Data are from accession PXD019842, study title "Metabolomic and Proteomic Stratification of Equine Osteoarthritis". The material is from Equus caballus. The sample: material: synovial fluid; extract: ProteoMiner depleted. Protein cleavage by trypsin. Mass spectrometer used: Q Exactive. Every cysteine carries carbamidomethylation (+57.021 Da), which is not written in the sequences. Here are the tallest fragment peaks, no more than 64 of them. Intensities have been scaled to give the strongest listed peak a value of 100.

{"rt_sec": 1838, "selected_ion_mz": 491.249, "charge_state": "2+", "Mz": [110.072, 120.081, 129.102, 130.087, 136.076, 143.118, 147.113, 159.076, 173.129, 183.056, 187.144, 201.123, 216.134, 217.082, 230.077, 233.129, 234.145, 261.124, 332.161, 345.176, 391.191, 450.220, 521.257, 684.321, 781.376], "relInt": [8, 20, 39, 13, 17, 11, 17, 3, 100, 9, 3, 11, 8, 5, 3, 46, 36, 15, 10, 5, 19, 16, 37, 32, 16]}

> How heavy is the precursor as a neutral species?
Mass (neutral) 980.483 Da, computed as (m/z − 1.00728) × 2.

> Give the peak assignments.
y1-H2O at 129.102, y1-NH3 at 130.087, imm. Y at 136.076, y1 at 147.113, int(AS) at 159.076, a2 at 173.129, b2 at 201.123, y2-H2O at 216.134, int(SE) at 217.082, int(PY-CO) at 233.129, y2 at 234.145, int(PY) at 261.124, int(PYA) at 332.161, y3-H2O at 345.176, y7++ at 391.191, y4 at 450.220, y5 at 521.257, y6 at 684.321, y7 at 781.376

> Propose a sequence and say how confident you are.
SLPYASESK (confidence 99%)

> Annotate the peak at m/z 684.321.
At m/z 684.321: y6, corresponding to the last 6 residues (YASESK), charge 1+.

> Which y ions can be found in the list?
y1, y2, y4, y5, y6 and y7.

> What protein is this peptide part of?
Fibulin-1 (FBLN1, A0A3Q2GXX5), residues 50 to 58.